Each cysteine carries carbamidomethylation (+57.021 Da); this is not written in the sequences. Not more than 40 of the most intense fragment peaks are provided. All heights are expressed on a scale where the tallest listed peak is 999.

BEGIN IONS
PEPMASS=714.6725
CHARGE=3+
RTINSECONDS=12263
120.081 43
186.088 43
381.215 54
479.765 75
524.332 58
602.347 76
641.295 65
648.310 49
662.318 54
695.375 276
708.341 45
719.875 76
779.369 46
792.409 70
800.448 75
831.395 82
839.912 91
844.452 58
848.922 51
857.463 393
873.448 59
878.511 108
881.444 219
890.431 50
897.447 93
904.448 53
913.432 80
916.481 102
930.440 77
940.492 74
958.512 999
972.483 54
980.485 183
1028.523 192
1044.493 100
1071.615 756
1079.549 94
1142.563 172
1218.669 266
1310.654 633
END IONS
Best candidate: GGAMEEEKPANFWSQVFSK (prob. 0.99)
Error: +3.2 ppm; Explained intensity: 32%; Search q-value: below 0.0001; Measured neutral mass: 2140.996 Da
Explained peaks:
120.081	immonium F
186.088	b3+
381.215	y3+
695.375	y6+
719.875	y12++
839.912	y14-H2O++
848.922	y14++
881.444	y7+
904.448	y15-H2O++
913.432	y15++
1028.523	y8+
1142.563	y9+
1310.654	y11+

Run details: The study's record names Homo sapiens and Toxoplasma gondii RH. For digestion, trypsin was used. Spectrometer: Q Exactive HF.